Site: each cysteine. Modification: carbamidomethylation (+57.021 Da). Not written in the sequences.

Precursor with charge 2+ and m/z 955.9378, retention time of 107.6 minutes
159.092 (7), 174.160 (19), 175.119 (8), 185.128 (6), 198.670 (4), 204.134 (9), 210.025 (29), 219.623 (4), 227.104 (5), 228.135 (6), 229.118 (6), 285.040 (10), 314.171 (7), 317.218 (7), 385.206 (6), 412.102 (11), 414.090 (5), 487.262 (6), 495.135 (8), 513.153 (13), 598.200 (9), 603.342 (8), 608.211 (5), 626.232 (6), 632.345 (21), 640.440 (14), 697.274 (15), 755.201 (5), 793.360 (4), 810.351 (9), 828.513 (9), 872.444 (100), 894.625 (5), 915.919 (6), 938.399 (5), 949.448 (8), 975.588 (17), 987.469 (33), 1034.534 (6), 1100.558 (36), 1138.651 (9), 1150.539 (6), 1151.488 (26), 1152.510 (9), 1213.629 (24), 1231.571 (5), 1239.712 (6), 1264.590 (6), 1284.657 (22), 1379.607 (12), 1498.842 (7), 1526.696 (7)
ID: LAEAFDISDDSDPFNVR
Confidence in the match: 0.99
Mods: none
Formula: C83H123N21O31
Calculated monoisotopic mass: 1909.8694 Da
Precursor mass error: -4.4 ppm
Precursor neutral mass: 1909.861 Da
Order taken from the database: L1-A2, S8-D9, D10-D12, P13-V16
Peak identities: y1 175.119, y5 632.345, y8 949.448, y10 1151.488, y11 1264.590, y12 1379.607, y13 1526.696, b2 185.128, b3 314.171, b4 385.206

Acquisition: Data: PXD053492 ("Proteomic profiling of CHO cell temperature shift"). Organism: Cricetulus griseus. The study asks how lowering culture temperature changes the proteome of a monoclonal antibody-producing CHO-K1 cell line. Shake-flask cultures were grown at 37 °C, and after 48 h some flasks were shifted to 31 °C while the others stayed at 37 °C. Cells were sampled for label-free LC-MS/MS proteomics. Conditions of this sample: strain: CHO-K1 (monoclonal antibody producing); material: cells; medium: SFM-II; treatment: temperature shift to 31 °C. The peptides come from proteins digested with trypsin. The instrument in this experiment was Orbitrap Eclipse; ions were fragmented by HCD.